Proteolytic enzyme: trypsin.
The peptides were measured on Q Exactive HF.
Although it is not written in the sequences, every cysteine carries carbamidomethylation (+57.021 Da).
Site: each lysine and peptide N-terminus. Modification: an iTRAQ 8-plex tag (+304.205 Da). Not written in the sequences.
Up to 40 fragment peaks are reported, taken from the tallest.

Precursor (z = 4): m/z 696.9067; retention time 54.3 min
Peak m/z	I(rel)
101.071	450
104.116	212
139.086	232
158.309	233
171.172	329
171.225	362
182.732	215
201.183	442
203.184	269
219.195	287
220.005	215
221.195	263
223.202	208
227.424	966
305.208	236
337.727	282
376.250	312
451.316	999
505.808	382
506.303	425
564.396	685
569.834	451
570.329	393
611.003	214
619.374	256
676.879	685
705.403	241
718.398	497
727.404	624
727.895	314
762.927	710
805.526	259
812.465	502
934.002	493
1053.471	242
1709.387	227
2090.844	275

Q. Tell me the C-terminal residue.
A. Lysine (K).

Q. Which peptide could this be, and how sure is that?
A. ASKDQVDTAVQDLLQLK, 0.99

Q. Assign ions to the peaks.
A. immonium Q (101.071), b1 (376.250), y1 (451.316), b4^2+ (505.808), y2 (564.396), b5^2+ (569.834), b6^2+ (619.374), b7^2+ (676.879), b8-H2O^2+ (718.398), b8^2+ (727.404), b9^2+ (762.927), b10^2+ (812.465), b12^2+ (934.002)

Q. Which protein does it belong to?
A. Bifunctional glutamate/proline--tRNA ligase (EPRS1, A0A452FIH7), residues 929 to 945.

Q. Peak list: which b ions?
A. b1, b4, b5, b6, b7, b8, b9, b10 and b12.

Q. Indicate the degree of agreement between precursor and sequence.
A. The deviation from the calculated m/z of 696.9113 is -6.6 ppm.